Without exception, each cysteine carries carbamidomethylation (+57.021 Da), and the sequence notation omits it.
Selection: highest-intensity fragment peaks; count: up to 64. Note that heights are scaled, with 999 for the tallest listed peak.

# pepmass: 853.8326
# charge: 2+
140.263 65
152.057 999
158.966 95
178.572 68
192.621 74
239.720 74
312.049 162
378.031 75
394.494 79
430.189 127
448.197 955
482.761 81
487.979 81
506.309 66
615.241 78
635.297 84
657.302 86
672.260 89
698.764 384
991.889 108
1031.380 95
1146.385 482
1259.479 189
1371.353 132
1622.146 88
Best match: YFHIN[Deamidated]DGEDAGSDHE - fair, 80%
Measured neutral mass: 1705.651 Da
What each peak is: b3-H2O = 430.189; b3 = 448.197; y6 = 615.241; y13^2 = 698.764; y11 = 1146.385; y12 = 1259.479

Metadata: Sample from Caenorhabditis elegans. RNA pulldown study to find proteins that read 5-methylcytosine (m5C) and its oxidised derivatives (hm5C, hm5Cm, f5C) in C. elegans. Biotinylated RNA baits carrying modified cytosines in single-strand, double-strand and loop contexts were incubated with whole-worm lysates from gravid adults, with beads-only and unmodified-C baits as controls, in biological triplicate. Sample conditions: material: whole worm lysate, RNA bait pulldown; time: gravid adult; medium: NGM plates with E. coli HB101. Digestion: trypsin. MS instrument: Q Exactive. Peaks come from MaxQuant's processed lists, in which most multiply charged fragments are given as 1+.